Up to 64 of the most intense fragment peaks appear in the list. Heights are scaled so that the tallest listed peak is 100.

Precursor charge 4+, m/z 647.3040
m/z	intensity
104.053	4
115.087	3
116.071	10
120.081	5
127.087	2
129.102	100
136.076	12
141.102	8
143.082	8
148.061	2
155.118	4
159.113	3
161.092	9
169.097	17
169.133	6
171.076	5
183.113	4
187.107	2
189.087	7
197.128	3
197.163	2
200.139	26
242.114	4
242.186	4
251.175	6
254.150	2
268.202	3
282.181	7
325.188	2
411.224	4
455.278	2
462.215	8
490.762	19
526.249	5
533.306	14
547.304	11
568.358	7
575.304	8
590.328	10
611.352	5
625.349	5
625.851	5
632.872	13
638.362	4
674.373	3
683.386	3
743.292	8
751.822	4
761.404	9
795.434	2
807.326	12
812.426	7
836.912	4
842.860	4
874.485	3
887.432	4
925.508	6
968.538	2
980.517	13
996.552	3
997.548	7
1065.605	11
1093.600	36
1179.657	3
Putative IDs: {"STAAMSTYTGIFTDQVLSVLKGEE + a calcium ion in place of two protons (+37.947 Da) (site open)": "tentative, 40%"}
Interpreted peaks:
148.061  y_1 +E
462.215  y_4 +KGE
575.304  y_5 +L
674.373  y_6 +V
761.404  y_7 +S
874.485  y_8 +L
836.912  y_15++
887.432  y_16++ +T
189.087  b_2 +ST
171.076  b_2-H2O
242.114  b_3-H2O
161.092  a_2
104.053  imm M
120.081  imm F
136.076  imm Y

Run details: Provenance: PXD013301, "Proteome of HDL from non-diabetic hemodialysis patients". The sample was prepared from Homo sapiens. Proteins were digested with trypsin. Spectra were acquired on Q Exactive.